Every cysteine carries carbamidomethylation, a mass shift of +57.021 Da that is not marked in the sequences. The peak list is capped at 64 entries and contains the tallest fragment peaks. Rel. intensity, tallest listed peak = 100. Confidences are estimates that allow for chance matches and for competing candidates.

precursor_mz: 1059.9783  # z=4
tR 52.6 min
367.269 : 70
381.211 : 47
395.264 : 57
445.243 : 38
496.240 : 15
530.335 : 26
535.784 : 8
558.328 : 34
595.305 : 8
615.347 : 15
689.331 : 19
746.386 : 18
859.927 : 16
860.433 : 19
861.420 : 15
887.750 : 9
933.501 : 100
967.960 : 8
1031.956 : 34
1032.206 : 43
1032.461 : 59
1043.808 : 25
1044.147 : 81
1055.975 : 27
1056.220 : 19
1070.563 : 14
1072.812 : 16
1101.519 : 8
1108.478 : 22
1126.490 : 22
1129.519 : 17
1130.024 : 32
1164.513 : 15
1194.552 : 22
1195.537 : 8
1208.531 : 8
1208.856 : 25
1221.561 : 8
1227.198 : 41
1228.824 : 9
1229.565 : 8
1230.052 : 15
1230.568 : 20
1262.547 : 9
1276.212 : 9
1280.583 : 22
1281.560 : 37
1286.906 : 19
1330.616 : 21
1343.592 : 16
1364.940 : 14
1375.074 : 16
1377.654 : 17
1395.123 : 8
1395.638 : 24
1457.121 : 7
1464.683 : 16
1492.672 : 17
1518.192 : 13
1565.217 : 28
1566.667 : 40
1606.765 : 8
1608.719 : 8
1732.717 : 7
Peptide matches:
1. LPAIYGMDCSPGWETTAEGHETDIIDCFHPQIVDYAK	98%
Modifications: only the fixed ones; Formula: C187H274N46O61S3; Theoretical neutral mass: 4235.8915 Da; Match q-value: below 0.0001; Measured neutral mass: 4235.884 Da; Order not shown by the fragments: L1-I4, P11-G12, A17-E18, G19-E21, T22-D23, C27-F28, P30-I32, Y35-K37
Peak annotations:
367.269 : 70 "a4"
381.211 : 47 "y3"
395.264 : 57 "b4"
445.243 : 38 "int. PAIY"
496.240 : 15 "y4"
530.335 : 26 "a5"
535.784 : 8 "y9²⁺"
558.328 : 34 "b5"
595.305 : 8 "y5"
615.347 : 15 "b6"
689.331 : 19 "y11²⁺"
746.386 : 18 "b7"
859.927 : 16 "y14²⁺"
860.433 : 19 "y14²⁺ iso1"
861.420 : 15 "b8"
887.750 : 9 "unknown"
933.501 : 100 "y8"
967.960 : 8 "y16²⁺"
1031.956 : 34 "unknown"
1032.206 : 43 "unknown"
1032.461 : 59 "unknown"
1043.808 : 25 "y27³⁺"
1044.147 : 81 "y27³⁺ iso1"
1055.975 : 27 "unknown"
1056.220 : 19 "unknown"
1070.563 : 14 "y9"
1072.812 : 16 "y28³⁺"
1101.519 : 8 "unknown"
1108.478 : 22 "b10"
1126.490 : 22 "unknown"
1129.519 : 17 "y19²⁺"
1130.024 : 32 "y19²⁺ iso1"
1164.513 : 15 "y30³⁺"
1194.552 : 22 "unknown"
1195.537 : 8 "unknown"
1208.531 : 8 "unknown"
1208.856 : 25 "unknown"
1221.561 : 8 "unknown"
1227.198 : 41 "y32³⁺"
1228.824 : 9 "unknown"
1229.565 : 8 "y21²⁺"
1230.052 : 15 "unknown"
1230.568 : 20 "unknown"
1262.547 : 9 "b12"
1276.212 : 9 "unknown"
1280.583 : 22 "unknown"
1281.560 : 37 "y33³⁺"
1286.906 : 19 "unknown"
1330.616 : 21 "y23²⁺"
1343.592 : 16 "unknown"
1364.940 : 14 "unknown"
1375.074 : 16 "unknown"
1377.654 : 17 "y11"
1395.123 : 8 "y24²⁺"
1395.638 : 24 "unknown"
1457.121 : 7 "unknown"
1464.683 : 16 "unknown"
1492.672 : 17 "y12"
1518.192 : 13 "unknown"
1565.217 : 28 "y27²⁺"
1566.667 : 40 "unknown"
1606.765 : 8 "unknown"
1608.719 : 8 "y28²⁺"
1732.717 : 7 "unknown"

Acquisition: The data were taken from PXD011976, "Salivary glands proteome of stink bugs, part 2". The biological material was derived from Nezara viridula. Protease for the digest: trypsin. The peptides were measured on Q Exactive Plus.